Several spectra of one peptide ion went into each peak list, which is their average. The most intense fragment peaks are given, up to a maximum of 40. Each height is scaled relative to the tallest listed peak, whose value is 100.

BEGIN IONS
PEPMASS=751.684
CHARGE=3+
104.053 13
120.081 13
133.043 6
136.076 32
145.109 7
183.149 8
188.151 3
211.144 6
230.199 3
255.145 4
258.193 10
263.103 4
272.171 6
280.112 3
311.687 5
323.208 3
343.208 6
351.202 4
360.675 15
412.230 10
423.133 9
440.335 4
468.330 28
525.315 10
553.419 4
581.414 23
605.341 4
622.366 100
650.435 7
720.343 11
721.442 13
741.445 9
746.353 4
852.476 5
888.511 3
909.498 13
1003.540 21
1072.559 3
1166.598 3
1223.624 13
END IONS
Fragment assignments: 272.171 [y2], 343.208 [y3], 720.343 [y6], 360.675 [y6++], 258.193 [b1], 468.330 [b3], 581.414 [b4], 741.445 [b5], 888.511 [b6], 1003.540 [b7], 255.145 [y2-NH3], 412.230 [y4-H3PO4], 525.315 [y5-H3PO4], 622.366 [y6-H3PO4], 311.687 [y6-H3PO4++], 852.476 [y8-H3PO4], 909.498 [y9-H3PO4], 230.199 [a1], 440.335 [a3], 553.419 [a4], 183.149 [PI-CO internal], 211.144 [PI internal], 263.103 [FD internal], 423.133 [C[Carbamidomethyl]FD internal], 746.353 [PIIC[Carbamidomethyl]FD internal], 104.053 [imm. M], 120.081 [imm. F], 133.043 [imm. C(cam)], 136.076 [imm. Y], 145.109 [whole tag]
Peptide call: [iTRAQ4plex]-LPIIC[Carbamidomethyl]FDY[Phospho]GMVPIS[Phospho]APR (secure, 99%)
Modified residues: an iTRAQ 4-plex tag on the N-terminus, carbamidomethylation on C5, phosphorylation on Y8 and phosphorylation on S14; Molecular formula: C94[13C]3H155N22[15N]O30P2S2; Calculated monoisotopic mass: 2252.0298 Da; Backbone bonds with an ion: 9 of 16; From protein: Murinoglobulin-1 (Mug1, P28665); Protein positions: 676-692; Taxon: Mus musculus

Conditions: The material is from Mus musculus. For these spectra the fragmentation method was HCD.